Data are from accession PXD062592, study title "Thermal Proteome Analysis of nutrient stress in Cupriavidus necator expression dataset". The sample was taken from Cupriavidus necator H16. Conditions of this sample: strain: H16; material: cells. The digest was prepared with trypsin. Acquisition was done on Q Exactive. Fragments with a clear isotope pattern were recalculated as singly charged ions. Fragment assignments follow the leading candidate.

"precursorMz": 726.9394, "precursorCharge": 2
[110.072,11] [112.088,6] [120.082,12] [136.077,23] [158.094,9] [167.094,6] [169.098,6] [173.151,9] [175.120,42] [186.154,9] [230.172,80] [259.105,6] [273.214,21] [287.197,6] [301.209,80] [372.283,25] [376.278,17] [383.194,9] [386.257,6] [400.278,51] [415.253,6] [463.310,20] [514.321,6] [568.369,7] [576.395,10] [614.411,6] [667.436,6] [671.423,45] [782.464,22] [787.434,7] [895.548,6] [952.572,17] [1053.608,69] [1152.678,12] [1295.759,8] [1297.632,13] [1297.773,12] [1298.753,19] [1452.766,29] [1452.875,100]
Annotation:
m/z 112.088: immonium R-17
m/z 158.094: y1-17
m/z 169.098: internal PA
m/z 175.120: y1
m/z 230.172: cleaved tag
m/z 273.214: a1
m/z 301.209: b1
m/z 372.283: a2
m/z 383.194: internal PAVD
m/z 400.278: b2
m/z 568.369: b4
m/z 667.436: b5
m/z 671.423: y7
m/z 782.464: b6
m/z 895.548: b7
m/z 952.572: b8
m/z 1053.608: y11
m/z 1152.678: y12
m/z 1452.875: p
Best match: (+229.16)-AVPAVDLGAAAIR (near certain)
Modified residues: a TMT 6/10/11-plex tag on the N-terminus | Chemical formula: C62[13C]4H114N17[15N]O18 | Monoisotopic mass: 1451.8663 Da | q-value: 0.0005